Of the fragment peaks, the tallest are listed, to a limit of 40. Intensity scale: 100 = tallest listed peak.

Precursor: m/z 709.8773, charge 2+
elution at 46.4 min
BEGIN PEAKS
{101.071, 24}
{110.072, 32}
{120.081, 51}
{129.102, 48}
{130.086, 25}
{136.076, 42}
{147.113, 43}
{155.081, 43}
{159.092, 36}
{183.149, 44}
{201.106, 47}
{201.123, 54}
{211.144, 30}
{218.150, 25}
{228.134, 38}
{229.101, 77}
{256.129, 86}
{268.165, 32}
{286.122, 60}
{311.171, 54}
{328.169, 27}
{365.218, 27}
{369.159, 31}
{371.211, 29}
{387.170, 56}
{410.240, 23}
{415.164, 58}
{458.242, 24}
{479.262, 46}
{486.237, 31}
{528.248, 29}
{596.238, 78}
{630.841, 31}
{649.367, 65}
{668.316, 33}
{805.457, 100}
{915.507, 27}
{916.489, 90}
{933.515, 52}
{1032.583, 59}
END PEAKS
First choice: TGPMVQGVGINFAK (confidence 0.99)
PTMs: none | Calculated mass: 1417.7388 Da | Matched intensity: 70% | Bond coverage: 10 of 13 | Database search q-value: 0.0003 | Protein: Thrombospondin-4 (Thbs4, Q9Z1T2) | Residues: 360-373
Assignments: y8+ at 805.46 | y9-NH3+ at 916.49 | b3+ at 256.13 | internal-PM at 229.10 | y6+ at 649.37 | internal-GPM at 286.12 | y10+ at 1032.58 | b4+ at 387.17 | y2-NH3+ at 201.12 | y9+ at 933.52 | imm F at 120.08 | y1-H2O+ at 129.10 | internal-PM-CO at 201.11 | y4+ at 479.26 | internal-GP at 155.08 | y1+ at 147.11 | a3+ at 228.13 | b4-H2O+ at 369.16 | y12++ at 630.84 | b5+ at 486.24 | y3+ at 365.22 | internal-PMV at 328.17 | y2+ at 218.15 | y1-NH3+ at 130.09 | imm Q at 101.07 | a5+ at 458.24

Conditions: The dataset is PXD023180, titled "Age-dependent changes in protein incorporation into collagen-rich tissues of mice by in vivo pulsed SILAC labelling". The biological source of the sample is Mus musculus. Conditions of this sample: treatment: pulsed SILAC heavy lysine diet. The protein sample was treated with trypsin for digestion. Method used for fragmentation: HCD.